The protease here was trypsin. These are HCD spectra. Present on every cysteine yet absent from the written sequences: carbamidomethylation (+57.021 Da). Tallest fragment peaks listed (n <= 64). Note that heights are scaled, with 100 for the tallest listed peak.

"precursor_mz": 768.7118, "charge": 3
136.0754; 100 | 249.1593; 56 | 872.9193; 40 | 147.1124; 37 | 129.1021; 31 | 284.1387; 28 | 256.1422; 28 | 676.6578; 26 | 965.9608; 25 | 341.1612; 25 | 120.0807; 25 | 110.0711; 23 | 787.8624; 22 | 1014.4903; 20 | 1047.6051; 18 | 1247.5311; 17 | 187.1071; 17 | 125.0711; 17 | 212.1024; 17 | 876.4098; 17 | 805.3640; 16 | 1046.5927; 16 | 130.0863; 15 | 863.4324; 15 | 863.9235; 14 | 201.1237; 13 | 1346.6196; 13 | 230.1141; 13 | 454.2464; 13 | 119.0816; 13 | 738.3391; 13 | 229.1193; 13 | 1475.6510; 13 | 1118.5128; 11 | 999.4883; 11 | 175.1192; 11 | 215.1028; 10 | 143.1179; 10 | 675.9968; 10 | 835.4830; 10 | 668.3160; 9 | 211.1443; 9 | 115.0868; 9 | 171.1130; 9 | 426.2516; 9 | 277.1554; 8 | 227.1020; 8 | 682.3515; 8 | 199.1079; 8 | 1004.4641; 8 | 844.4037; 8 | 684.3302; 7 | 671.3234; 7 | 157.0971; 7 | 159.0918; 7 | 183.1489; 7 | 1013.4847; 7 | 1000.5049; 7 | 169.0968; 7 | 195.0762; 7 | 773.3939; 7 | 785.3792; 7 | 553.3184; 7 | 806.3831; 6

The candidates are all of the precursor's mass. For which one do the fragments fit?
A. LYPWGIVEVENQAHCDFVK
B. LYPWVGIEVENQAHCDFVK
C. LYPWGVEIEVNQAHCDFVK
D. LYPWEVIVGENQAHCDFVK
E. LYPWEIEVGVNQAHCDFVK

LYPWGIVEVENQAHCDFVK, candidate A. Counting the matched b and y ions gives 16 for A, 14 for B, 12 for C, 11 for D and 10 for E.

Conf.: 99%
Fragment ions: {"110.0711": "H immonium", "120.0807": "F immonium", "129.1021": "y1-H2O", "130.0863": "y1-NH3", "136.0754": "Y immonium", "143.1179": "internal-GI-CO", "147.1124": "y1", "159.0918": "W immonium", "171.1130": "internal-GI", "201.1237": "internal-VE-CO", "229.1193": "internal-VE", "249.1593": "a2", "277.1554": "b2", "284.1387": "internal-PW", "341.1612": "internal-PWG", "454.2464": "internal-PWGI", "553.3184": "internal-PWGIV", "668.3160": "y5", "676.6578": "y17+++", "738.3391": "y12++", "787.8624": "y13++", "805.3640": "y6", "844.4037": "y14++", "863.9235": "y15-H2O++", "872.9193": "y15++", "876.4098": "y7", "965.9608": "y16++", "1004.4641": "y8", "1014.4903": "y17++", "1118.5128": "y9", "1247.5311": "y10", "1346.6196": "y11", "1475.6510": "y12"}